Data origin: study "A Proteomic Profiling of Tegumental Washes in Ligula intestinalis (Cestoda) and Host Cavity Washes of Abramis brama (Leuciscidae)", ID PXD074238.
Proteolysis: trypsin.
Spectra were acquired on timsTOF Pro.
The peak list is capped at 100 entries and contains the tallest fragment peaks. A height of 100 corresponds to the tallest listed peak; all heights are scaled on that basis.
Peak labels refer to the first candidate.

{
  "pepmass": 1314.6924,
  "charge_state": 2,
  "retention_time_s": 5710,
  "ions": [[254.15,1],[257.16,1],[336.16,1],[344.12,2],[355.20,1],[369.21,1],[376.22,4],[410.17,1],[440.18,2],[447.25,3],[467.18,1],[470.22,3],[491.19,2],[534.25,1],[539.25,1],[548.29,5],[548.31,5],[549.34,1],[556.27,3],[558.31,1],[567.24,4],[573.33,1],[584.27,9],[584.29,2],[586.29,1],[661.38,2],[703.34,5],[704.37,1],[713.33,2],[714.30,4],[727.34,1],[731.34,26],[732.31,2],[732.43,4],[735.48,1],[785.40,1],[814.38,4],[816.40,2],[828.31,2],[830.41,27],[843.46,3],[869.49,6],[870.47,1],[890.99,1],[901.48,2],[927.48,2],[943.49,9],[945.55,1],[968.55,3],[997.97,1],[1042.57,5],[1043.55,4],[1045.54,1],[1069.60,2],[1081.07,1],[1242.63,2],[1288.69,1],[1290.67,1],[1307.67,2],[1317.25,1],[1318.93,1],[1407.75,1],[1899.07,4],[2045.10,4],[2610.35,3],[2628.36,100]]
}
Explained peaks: 376.22: y(3), 447.25: y(4), 548.31: y(5), 661.38: y(6), 732.43: y(7), 869.49: y(8), 968.55: y(9), 1069.60: y(10), 843.46: y(16)²⁺, 2045.10: y(19), 355.20: b(3), 470.22: b(4), 584.27: b(5), 731.34: b(6), 830.41: b(7), 943.49: b(8), 1042.57: b(9), 257.16: y(2)-H2O, 785.40: y(15)-NH3²⁺, 890.99: y(17)-H2O²⁺, 1242.63: y(23)-NH3²⁺, 567.24: b(5)-NH3, 713.33: b(6)-H2O, 714.30: b(6)-NH3, 703.34: a(6), 2628.36: parent, 344.12: internal NDN, 491.19: internal NDNF
Interpretation: [Formyl]-VINDNFVIVEGLMSTVHAITATQK - strong, 90%
Elemental formula: C116H190N30O37S
Monoisotopic mass: 2627.3629 Da
Precursor mass error: +2.8 ppm
Intensity explained: 78%
Bonds covered: 15 of 23
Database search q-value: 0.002
Precursor neutral mass: 2627.370 Da